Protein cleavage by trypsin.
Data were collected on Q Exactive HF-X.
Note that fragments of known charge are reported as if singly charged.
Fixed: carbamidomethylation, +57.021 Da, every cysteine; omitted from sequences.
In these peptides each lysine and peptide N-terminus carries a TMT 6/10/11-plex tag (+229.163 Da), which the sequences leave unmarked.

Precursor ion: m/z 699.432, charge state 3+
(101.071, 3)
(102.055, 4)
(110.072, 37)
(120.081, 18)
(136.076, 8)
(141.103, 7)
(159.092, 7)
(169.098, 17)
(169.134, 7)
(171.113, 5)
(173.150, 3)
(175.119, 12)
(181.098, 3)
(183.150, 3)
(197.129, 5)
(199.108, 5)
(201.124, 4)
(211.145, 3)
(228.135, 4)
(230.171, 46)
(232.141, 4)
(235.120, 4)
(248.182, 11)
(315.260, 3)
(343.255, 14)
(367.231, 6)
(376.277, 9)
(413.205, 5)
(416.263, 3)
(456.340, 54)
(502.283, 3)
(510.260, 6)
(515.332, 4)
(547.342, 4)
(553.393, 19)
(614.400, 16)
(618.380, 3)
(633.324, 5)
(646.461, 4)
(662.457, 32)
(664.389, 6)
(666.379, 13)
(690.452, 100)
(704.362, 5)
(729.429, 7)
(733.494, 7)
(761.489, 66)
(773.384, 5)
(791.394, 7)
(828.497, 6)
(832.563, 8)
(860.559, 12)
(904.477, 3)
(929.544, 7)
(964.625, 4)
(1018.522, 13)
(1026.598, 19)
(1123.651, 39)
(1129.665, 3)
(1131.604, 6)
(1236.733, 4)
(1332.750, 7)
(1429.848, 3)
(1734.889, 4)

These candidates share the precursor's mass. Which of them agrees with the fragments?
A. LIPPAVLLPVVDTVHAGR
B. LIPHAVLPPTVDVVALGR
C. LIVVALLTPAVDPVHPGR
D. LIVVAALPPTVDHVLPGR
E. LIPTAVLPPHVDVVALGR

(B)
Count of matched b and y ions: 5 for A, 17 for B, 4 for C, 4 for D and 10 for E.

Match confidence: very strong, 99%
Interpreted peaks: 110.072 is imm. H, 171.113 is int. AV, 175.119 is y1+, 181.098 is int. PT-H2O, 183.150 is int. IP-CO, 199.108 is int. PT, 201.124 is int. TV, 211.145 is int. IP, 230.171 is whole tag, 232.141 is y2+, 235.120 is int. PH, 315.260 is a1+, 343.255 is b1+, 413.205 is int. PTVD, 416.263 is y4+, 456.340 is b2+, 510.260 is int. PPTVD, 515.332 is y5+, 553.393 is b3+, 614.400 is y6+, 662.457 is a4+, 690.452 is b4+, 729.429 is y7+, 733.494 is a5+, 761.489 is b5+, 828.497 is y8+, 832.563 is a6+, 860.559 is b6+, 929.544 is y9+, 1026.598 is y10+, 1123.651 is y11+, 1236.733 is y12+